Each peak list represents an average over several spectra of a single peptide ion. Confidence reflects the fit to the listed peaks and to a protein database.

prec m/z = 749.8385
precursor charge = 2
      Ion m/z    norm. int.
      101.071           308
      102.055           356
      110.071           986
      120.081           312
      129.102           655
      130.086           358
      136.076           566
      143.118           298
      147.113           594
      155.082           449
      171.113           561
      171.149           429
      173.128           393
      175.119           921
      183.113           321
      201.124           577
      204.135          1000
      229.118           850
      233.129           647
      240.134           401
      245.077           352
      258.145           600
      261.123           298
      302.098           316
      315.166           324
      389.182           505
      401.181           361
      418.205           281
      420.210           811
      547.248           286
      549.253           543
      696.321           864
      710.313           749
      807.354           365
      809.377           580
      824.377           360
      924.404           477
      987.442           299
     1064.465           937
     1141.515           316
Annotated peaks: 147.11 y1 +K; 204.14 y2 +G; 420.21 y4 +SE; 549.25 y5 +E; 696.32 y6 +F; 824.38 y7 +Q; 987.44 y8 +Y; 1141.52 y10 +GP; 229.12 b2 +IN[+0.9840]; 129.10 y1-H2O; 130.09 y1-NH3; 315.17 y3-H2O; 807.35 y7-NH3; 201.12 a2; 302.10 internal N[+0.9840]EG; 389.18 internal PYQ; 101.07 imm. Q; 102.06 imm. E; 120.08 imm. F; 136.08 imm. Y
Possible sequences:
* IN[+0.9840]EGPYQFESEGK	almost certain, 99%
Elemental formula: C66H95N15O25 | Calculated monoisotopic mass: 1497.6624 Da | Bonds covered: 9 of 12 | Species: Escherichia coli | Order not fixed by the main ion series: I1-N2, G4-P5, S10-E11

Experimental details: Sample origin: Escherichia coli. Frag. method: HCD.